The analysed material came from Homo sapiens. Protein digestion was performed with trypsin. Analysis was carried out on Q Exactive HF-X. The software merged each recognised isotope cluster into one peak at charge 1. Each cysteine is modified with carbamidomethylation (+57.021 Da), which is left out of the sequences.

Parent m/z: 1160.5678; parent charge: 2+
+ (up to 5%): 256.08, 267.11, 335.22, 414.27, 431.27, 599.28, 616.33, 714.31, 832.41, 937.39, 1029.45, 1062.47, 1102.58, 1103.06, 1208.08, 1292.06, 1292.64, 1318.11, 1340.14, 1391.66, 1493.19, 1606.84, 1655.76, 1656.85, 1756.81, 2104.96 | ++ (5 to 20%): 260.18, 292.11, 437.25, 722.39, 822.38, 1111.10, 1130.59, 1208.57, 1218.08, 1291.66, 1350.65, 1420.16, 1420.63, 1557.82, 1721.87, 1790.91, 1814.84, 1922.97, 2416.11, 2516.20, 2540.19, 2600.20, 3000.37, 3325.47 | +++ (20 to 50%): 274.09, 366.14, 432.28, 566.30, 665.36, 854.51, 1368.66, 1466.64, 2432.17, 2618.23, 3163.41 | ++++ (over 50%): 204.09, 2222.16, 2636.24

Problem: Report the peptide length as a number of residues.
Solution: The peptide has 21 residues.

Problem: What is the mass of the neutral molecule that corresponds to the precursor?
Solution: (m/z − 1.00728) × 2 = 2319.121 Da.

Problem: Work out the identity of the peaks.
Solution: 335.22 y3, 432.28 y4, 599.28 y5, 714.31 y6, 1029.45 y9, 1466.64 y13, 1655.76 y15, 437.25 b4, 566.30 b5, 665.36 b6, 722.39 b7, 854.51 b8, 1606.84 b15, 1721.87 b16, 414.27 y4-H2O, 616.33 y6-H3PO4, 832.41 y8-H3PO4, 1368.66 y13-H3PO4, 1557.82 y15-H3PO4, 1656.85 y16-H3PO4, 1922.97 y18-H3PO4, 1790.91 b17-H3PO4

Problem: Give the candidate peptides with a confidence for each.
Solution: SLVHEVGK[Label:2H(4)]PPQDVTDDS[Phospho]PPSK[Label:2H(4)] (99%)

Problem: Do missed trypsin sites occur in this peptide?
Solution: No.

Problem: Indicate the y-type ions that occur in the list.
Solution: y3, y4, y5, y6, y9, y13 and y15.

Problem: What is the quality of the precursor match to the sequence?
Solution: The m/z should be 1160.5690 in theory, so the error is -1.1 ppm.

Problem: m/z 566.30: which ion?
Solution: It is b5 at m/z 566.30: the first 5 residues (SLVHE), charge 1+.